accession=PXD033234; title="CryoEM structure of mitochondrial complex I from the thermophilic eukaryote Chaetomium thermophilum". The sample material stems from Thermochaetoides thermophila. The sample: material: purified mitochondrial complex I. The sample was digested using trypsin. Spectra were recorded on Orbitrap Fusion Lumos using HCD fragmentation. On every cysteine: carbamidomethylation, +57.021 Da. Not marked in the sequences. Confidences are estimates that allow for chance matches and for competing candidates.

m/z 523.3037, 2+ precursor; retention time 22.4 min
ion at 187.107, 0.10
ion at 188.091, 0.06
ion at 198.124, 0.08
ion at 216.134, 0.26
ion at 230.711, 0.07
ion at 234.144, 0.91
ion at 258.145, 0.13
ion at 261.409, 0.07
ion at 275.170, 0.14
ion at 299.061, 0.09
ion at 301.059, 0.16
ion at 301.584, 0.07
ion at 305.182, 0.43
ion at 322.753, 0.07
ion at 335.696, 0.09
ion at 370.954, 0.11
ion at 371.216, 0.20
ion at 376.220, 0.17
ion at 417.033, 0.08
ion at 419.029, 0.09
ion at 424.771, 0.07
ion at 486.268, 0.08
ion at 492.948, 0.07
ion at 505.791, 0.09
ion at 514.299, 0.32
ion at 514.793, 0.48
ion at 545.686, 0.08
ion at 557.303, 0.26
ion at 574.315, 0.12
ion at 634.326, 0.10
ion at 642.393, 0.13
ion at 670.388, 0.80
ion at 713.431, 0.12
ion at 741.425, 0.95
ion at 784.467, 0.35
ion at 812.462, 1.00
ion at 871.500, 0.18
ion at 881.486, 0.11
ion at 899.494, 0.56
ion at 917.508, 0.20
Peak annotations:
234.144,y2 +SK
305.182,y3 +A
376.220,y4 +A
486.268,b4
557.303,b5 +A
670.388,b6 +L
335.696,b6^2
741.425,b7 +A
371.216,b7^2
812.462,b8 +A
899.494,b9 +S
216.134,y2-18
881.486,b9-18
642.393,a6
713.431,a7
784.467,a8
871.500,a9
514.299,p-18^2
514.793,p-17^2
Best candidate: RVTEALAASK 99%
Mass error: +0.1 ppm; Share of listed intensity explained: 78%; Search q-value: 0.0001; Protein: J domain-containing protein (CTHT_0060520, G0SF21); Position in protein: 185-194; Residues the ladder does not order: R1-E4